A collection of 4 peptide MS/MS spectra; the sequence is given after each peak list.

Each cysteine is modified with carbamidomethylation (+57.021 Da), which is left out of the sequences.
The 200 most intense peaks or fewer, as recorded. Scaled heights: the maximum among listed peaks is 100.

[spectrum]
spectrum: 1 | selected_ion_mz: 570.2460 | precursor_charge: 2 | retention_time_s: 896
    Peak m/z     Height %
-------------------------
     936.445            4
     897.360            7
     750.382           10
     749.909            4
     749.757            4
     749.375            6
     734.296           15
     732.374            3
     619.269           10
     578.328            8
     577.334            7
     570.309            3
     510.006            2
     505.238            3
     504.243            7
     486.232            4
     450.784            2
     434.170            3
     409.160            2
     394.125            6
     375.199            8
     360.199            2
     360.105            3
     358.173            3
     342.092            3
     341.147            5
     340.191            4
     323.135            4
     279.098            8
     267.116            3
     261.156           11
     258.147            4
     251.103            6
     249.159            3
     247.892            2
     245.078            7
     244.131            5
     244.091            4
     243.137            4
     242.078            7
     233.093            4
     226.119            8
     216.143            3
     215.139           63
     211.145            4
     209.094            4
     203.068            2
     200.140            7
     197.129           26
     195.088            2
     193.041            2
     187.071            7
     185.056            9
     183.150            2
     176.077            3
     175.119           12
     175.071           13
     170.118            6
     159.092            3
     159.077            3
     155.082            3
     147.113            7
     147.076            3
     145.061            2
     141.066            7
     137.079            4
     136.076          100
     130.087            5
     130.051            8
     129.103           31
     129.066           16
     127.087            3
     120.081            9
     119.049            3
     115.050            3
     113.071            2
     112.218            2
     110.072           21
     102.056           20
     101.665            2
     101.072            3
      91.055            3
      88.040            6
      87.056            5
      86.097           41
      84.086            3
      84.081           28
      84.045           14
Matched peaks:
- 147.113: y1
- 261.156: y2
- 375.199: y3
- 504.243: y4
- 619.269: y5
- 734.296: y6
- 897.360: y7
- 243.137: b2
- 129.103: y1-18
- 130.087: y1-17
- 244.131: y2-17
- 358.173: y3-17
- 486.232: y4-18
- 102.056: a1
- 215.139: a2
- 244.091: internal EN
- 245.078: internal DE
- 251.103: internal YD-28
- 279.098: internal YD
- 342.092: internal DDE-18
- 360.105: internal DDE
- 394.125: internal YDD
- 84.045: imm(E-18)
- 84.081: imm(K-17)
- 86.097: imm(L/I)
- 87.056: imm(N)
- 88.040: imm(D)
- 136.076: imm(Y)
- 137.079: imm(Y) isotope
- 216.143: a2 isotope
Assignment: EIYDDENNK - 99%
Modifications: none; Chemical formula: C47H70N12O21; Precursor neutral mass: 1138.477 Da

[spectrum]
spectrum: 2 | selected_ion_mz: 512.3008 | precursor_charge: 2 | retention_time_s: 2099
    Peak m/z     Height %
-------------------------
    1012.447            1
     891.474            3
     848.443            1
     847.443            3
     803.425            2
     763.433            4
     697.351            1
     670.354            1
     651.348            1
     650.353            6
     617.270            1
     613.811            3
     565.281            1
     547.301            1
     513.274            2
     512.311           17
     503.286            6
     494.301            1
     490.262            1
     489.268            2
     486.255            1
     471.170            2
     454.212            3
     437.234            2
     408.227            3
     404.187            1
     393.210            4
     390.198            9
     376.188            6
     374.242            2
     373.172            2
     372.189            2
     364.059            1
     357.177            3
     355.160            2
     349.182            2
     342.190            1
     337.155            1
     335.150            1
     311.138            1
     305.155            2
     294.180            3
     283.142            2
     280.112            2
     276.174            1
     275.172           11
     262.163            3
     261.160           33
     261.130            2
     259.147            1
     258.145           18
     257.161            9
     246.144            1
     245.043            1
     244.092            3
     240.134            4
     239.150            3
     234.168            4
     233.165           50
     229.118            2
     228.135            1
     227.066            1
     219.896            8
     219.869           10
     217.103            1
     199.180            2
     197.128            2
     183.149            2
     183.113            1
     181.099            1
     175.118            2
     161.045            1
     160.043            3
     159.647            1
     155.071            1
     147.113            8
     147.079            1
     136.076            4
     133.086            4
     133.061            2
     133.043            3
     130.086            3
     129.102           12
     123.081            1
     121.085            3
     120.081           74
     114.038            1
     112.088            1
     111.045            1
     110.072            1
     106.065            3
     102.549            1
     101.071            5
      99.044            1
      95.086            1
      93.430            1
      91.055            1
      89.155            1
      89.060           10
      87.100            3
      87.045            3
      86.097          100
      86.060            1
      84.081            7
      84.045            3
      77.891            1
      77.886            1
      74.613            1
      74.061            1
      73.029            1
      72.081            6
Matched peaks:
- 147.113: y1
- 275.172: y2
- 390.198: y3
- 503.286: y4
- 650.353: y5
- 763.433: y6
- 261.160: b2
- 374.242: b3
- 129.102: y1-18
- 130.086: y1-17
- 257.161: y2-18
- 258.145: y2-17
- 372.189: y3-18
- 373.172: y3-17
- 486.255: y4-17
- 233.165: a2
- 229.118: internal LD
- 244.092: internal DQ
- 357.177: internal LDQ
- 376.188: internal FLD
- 408.227: internal FLF
- 489.268: internal LFLD
- 84.045: imm(Q-17)
- 84.081: imm(K-17)
- 86.097: imm(L/I)
- 101.071: imm(Q)
- 120.081: imm(F)
- 87.100: imm(L/I) isotope
- 121.085: imm(F) isotope
- 234.168: a2 isotope
- 259.147: y2-17 isotope
- 262.163: b2 isotope
- 276.174: y2 isotope
Assignment: IFLFLDQK - 90%
Modifications: none; Chemical formula: C51H78N10O12; Precursor neutral mass: 1022.587 Da

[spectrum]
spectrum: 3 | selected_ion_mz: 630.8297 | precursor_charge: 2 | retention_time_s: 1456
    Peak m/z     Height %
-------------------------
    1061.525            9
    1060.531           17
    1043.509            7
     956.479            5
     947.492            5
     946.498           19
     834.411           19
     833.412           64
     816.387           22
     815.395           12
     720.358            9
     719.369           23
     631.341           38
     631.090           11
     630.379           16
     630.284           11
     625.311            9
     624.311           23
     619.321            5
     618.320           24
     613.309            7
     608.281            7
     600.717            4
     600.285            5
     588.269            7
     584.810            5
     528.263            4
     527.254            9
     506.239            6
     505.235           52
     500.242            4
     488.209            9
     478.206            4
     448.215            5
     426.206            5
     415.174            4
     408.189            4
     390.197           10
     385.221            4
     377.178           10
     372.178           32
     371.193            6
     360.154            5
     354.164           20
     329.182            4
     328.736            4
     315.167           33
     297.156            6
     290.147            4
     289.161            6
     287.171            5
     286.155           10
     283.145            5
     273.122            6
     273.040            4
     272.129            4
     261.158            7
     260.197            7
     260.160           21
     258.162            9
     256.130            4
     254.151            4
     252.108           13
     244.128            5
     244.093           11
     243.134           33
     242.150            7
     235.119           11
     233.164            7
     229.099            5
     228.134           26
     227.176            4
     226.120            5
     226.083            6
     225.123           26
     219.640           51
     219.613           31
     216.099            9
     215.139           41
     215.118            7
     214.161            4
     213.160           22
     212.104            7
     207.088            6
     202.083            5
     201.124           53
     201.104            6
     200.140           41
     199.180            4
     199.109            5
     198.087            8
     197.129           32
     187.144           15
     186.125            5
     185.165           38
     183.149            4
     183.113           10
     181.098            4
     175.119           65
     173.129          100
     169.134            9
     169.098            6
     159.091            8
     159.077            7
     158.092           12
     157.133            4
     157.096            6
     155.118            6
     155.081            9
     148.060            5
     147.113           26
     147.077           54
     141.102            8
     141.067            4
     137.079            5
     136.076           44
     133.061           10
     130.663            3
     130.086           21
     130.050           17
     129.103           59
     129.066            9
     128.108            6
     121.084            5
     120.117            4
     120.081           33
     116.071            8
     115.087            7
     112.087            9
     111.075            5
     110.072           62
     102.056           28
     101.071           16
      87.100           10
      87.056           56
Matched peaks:
- 175.119: y1
- 290.147: y2
- 377.178: y3
- 448.215: y4
- 505.235: y5
- 618.320: y6
- 719.369: y7
- 833.412: y8
- 946.498: y9
- 1060.531: y10
- 201.124: b2
- 315.167: b3
- 158.092: y1-17
- 273.122: y2-17
- 360.154: y3-17
- 488.209: y5-17
- 815.395: y8-18
- 816.387: y8-17
- 1043.509: y10-17
- 183.113: b2-18
- 297.156: b3-18
- 173.129: a2
- 287.171: a3
- 198.087: internal GAS-18
- 216.099: internal GAS
- 242.150: internal IGA
- 329.182: internal INT
- 87.056: imm(N)
- 112.087: imm(R-17)
- 506.239: y5 isotope
- 619.321: y6 isotope
- 834.411: y8 isotope
Assignment: SLNINTIGASDR - 99%
Modifications: none; Chemical formula: C51H89N17O20; Precursor neutral mass: 1259.645 Da

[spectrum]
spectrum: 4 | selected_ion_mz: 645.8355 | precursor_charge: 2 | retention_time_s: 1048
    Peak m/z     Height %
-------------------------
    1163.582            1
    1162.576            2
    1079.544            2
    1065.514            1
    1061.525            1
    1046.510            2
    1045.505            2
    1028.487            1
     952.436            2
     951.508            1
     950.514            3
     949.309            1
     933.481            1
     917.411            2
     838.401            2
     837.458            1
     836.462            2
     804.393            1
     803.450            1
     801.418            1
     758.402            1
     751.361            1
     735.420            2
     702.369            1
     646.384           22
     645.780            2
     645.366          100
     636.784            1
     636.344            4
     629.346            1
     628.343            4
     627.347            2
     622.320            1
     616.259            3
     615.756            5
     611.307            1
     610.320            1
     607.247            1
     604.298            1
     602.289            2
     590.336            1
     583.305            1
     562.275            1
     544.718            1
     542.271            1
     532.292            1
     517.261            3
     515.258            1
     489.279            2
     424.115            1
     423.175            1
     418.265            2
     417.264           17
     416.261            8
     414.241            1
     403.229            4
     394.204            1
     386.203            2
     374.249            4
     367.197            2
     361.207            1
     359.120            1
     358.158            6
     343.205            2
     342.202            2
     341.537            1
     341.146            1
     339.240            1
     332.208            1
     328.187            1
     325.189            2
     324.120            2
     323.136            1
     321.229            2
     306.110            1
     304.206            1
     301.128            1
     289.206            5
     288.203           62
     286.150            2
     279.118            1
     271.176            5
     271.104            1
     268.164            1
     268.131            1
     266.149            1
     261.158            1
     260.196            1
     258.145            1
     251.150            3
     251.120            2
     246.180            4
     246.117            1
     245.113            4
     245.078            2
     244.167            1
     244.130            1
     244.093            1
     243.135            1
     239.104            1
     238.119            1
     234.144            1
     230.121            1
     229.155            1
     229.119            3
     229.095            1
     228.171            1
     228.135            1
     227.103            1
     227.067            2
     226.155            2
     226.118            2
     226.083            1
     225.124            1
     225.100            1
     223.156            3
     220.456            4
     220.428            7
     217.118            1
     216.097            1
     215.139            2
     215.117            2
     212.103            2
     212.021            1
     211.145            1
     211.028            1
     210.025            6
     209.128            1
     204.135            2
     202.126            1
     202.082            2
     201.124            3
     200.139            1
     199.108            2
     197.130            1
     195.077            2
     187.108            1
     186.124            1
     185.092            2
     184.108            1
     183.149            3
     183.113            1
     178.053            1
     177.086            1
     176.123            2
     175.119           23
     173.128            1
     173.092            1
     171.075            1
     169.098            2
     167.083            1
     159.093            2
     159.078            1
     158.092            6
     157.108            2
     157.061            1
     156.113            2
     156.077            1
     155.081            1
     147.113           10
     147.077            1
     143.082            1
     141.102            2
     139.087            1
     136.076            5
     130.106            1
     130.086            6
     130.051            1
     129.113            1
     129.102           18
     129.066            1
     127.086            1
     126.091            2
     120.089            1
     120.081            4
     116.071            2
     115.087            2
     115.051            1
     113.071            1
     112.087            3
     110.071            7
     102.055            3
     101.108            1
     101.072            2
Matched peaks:
- 147.113: y1
- 246.180: y2
- 361.207: y3
- 604.298: y5
- 751.361: y6
- 838.401: y7
- 952.436: y8
- 1065.514: y9
- 1162.576: y10
- 226.155: b2
- 339.240: b3
- 801.418: b7
- 1045.505: b9
- 129.102: y1-18
- 130.086: y1-17
- 228.171: y2-18
- 229.155: y2-17
- 209.128: b2-17
- 321.229: b3-18
- 1028.487: b9-17
- 101.108: a1
- 102.055: imm(E)
- 120.081: imm(F)
- 1046.510: b9 isotope
- 1163.582: y10 isotope
Assignment: KPLNSFNEDVK - 90%
Modifications: none; Chemical formula: C57H91N15O19; Precursor neutral mass: 1289.656 Da

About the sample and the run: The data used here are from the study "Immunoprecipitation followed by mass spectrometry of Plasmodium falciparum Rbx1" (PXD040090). Taxonomy: Plasmodium falciparum 3D7. Sample details: genotype: episomal PfRbx1-myc expression; treatment: Myc-Trap immunoprecipitation; extract: anti-Myc immunoprecipitate eluate. Proteolysis was carried out with trypsin. Spectra were acquired by HCD fragmentation; the instrument was Q Exactive HF.